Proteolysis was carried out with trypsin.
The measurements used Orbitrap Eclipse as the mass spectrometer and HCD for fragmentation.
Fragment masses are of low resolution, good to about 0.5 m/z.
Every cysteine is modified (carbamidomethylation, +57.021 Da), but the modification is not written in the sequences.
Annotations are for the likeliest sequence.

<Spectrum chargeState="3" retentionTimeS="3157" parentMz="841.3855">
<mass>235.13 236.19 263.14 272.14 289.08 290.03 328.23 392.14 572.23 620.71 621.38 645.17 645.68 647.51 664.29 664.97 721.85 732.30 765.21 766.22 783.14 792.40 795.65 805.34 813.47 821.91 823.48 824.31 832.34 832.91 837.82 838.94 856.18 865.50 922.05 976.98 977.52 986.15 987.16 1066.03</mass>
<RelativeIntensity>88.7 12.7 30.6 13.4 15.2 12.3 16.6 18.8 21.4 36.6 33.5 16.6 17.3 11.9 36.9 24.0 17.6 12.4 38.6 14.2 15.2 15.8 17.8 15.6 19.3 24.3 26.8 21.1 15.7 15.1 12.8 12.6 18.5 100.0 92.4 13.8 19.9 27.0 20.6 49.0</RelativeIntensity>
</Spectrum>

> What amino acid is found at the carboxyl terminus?
Residue: lysine (K).

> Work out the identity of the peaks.
620.71 is y10++ | 664.29 is y11++ | 721.85 is y12++ | 765.21 is y13++ | 821.91 is y14++ | 865.50 is y15++ | 922.05 is y16++ | 986.15 is y17++ | 1066.03 is y18++ | 263.14 is b2 | 392.14 is b3 | 235.13 is a2

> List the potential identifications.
{"DFECQLSLSDSPPHCRPVYSK": "confident, 99%"}

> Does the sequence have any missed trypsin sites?
No site was missed.

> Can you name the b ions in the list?
b2 and b3.